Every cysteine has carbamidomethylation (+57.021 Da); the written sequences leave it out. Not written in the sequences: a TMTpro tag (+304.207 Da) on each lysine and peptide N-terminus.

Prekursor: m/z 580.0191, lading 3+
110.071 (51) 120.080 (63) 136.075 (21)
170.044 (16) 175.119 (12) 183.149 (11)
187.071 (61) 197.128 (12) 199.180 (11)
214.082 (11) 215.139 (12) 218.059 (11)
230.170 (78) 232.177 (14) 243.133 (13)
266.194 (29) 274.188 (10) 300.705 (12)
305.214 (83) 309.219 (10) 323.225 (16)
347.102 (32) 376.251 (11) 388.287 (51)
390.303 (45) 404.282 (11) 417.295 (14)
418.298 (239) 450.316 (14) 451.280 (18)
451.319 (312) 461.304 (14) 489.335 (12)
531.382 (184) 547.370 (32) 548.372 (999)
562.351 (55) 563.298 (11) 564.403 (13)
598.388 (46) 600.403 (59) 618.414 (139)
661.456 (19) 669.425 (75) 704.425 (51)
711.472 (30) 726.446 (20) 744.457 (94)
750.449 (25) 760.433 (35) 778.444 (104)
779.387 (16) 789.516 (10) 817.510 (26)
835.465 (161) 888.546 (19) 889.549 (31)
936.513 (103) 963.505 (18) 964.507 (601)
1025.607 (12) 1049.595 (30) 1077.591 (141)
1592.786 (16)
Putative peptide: ILSCGELIPK
Est. probability: 0.99
Modifications: only the fixed ones; Formula: C66[13C]14H138N14[15N]4O21S; Calculated monoisotopic mass: 1737.0356 Da; Matched intensity: 76%; Backbone bonds with an ion: 9 of 9; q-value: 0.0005; From protein: Peptidyl-prolyl cis-trans isomerase G (Ppig, A2AR02); Residues: 171-180; Species: Mus musculus; Observed mass: 1737.035 Da
Interpreted peaks: int. GE (187.07), int. EL-CO (215.14), int. CG (218.06), int. EL (243.13), tag ion (305.21), int. CGE (347.10), a(1)+ (390.30), b(1)+ (418.30), y(1)+ (451.32), b(2)+ (531.38), y(2)+ (548.37), b(3)-H2O+ (600.40), b(3)+ (618.41), y(3)+ (661.46), a(4)+ (750.45), b(4)-H2O+ (760.43), b(4)+ (778.44), b(5)+ (835.47), a(6)+ (936.51), b(6)+ (964.51), a(7)+ (1049.60), b(7)+ (1077.59)

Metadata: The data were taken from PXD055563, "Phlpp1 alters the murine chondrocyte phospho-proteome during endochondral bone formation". The sample is from Mus musculus. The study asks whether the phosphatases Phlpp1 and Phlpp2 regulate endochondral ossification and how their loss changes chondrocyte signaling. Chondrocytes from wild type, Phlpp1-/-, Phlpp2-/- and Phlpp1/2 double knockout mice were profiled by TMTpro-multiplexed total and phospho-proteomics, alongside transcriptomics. Recorded for this sample: material: chondrocytes; extract: total protein (unenriched); fraction: 03. The protease here was trypsin. Source instrument: Orbitrap Fusion Lumos.